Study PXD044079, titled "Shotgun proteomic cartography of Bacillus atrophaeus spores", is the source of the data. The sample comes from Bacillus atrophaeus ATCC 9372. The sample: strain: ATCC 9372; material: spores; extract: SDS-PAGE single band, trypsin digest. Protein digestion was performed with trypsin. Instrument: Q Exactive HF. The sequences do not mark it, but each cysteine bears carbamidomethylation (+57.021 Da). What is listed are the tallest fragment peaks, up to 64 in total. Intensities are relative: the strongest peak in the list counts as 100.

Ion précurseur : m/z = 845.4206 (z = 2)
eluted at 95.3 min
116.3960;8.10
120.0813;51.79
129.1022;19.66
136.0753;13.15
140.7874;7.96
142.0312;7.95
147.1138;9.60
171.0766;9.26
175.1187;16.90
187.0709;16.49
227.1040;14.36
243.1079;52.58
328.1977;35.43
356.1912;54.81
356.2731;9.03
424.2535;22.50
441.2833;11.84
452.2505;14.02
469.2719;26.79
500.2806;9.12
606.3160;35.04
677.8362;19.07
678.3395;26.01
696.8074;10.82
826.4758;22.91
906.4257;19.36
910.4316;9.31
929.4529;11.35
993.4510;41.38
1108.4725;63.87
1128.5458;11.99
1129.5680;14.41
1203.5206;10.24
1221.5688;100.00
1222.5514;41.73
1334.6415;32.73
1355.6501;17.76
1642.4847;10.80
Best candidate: GANLIIDSGGADHFFR (99%)
Mods: none
Chemical formula: C75H112N22O23
Calculated mass: 1688.8271 Da
Precursor mass error: -0.2 ppm
Share of listed intensity explained: 63%
Backbone bonds with an ion: 9 of 15
Precursor neutral mass: 1688.827 Da
Order not fixed by the main ion series: G1-N3, G9-D12
What each peak is:
116.3960;8.10 = none
120.0813;51.79 = F immonium
129.1022;19.66 = none
136.0753;13.15 = none
140.7874;7.96 = none
142.0312;7.95 = none
147.1138;9.60 = none
171.0766;9.26 = none
175.1187;16.90 = y1
187.0709;16.49 = int AD
227.1040;14.36 = none
243.1079;52.58 = b3
328.1977;35.43 = a4
356.1912;54.81 = b4
356.2731;9.03 = none
424.2535;22.50 = none
441.2833;11.84 = a5
452.2505;14.02 = b5-NH3
469.2719;26.79 = b5
500.2806;9.12 = none
606.3160;35.04 = y4
677.8362;19.07 = none
678.3395;26.01 = none
696.8074;10.82 = none
826.4758;22.91 = none
906.4257;19.36 = y8
910.4316;9.31 = none
929.4529;11.35 = none
993.4510;41.38 = y9
1108.4725;63.87 = y10
1128.5458;11.99 = none
1129.5680;14.41 = none
1203.5206;10.24 = none
1221.5688;100.00 = b13
1222.5514;41.73 = none
1334.6415;32.73 = y12
1355.6501;17.76 = none
1642.4847;10.80 = none